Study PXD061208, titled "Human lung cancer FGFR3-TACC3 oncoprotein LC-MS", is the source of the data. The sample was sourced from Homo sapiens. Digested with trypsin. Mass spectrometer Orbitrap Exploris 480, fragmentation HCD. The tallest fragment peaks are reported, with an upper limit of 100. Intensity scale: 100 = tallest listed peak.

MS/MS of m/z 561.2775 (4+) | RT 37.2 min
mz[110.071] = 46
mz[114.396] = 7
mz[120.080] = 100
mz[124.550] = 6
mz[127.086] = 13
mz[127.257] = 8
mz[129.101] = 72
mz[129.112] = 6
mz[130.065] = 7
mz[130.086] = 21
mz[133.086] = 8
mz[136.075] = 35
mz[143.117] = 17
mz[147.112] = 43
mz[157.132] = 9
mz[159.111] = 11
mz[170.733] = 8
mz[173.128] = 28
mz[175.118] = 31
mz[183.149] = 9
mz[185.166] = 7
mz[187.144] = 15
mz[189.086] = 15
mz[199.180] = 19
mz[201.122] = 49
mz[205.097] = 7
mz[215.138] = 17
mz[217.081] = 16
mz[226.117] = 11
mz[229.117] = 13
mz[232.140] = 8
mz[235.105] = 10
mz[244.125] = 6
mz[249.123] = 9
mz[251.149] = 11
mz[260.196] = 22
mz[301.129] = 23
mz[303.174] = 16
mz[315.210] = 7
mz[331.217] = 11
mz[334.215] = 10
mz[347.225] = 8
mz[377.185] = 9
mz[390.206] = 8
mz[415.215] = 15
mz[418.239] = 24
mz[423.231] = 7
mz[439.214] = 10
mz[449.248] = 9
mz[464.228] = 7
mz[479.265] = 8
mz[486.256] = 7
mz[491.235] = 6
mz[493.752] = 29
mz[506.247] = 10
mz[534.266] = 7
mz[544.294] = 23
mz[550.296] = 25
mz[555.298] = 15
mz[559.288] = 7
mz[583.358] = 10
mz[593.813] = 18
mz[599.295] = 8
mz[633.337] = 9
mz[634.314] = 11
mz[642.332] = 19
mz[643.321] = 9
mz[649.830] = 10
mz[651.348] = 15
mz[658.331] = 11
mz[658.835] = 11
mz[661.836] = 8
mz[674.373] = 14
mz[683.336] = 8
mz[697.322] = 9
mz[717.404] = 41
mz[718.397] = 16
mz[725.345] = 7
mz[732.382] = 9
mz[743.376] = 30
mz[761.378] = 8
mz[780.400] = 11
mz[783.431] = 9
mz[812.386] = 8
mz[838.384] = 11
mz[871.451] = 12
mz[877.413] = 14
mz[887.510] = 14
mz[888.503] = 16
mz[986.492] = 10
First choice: DILHATFEESLDKTSHSVGR
ID confidence: 99%
Modifications: none
Molecular formula: C96H152N28O34
Error: -9.7 ppm
Explained intensity: 37%
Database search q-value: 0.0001
Measured neutral mass: 2241.081 Da
Order taken from the database: D1-I2, F7-E8, S10-L11, D12-K13, S17-V18
What each peak is:
110.07 → immonium H
120.08 → immonium F
129.11 → immonium R
175.12 → y1
201.12 → a2
229.12 → b2
232.14 → y2
418.24 → y4
423.23 → int. LHAT
464.23 → b8 2+
479.27 → b4
493.75 → y9 2+
534.27 → b14 3+
550.30 → b5
555.30 → y5
593.81 → y11 2+
633.34 → b6-H2O
634.31 → y17 3+
642.33 → y6
651.35 → b6
658.33 → y12 2+
658.84 → y12 2+ isotope
743.38 → y7
780.40 → b7-H2O
986.49 → y9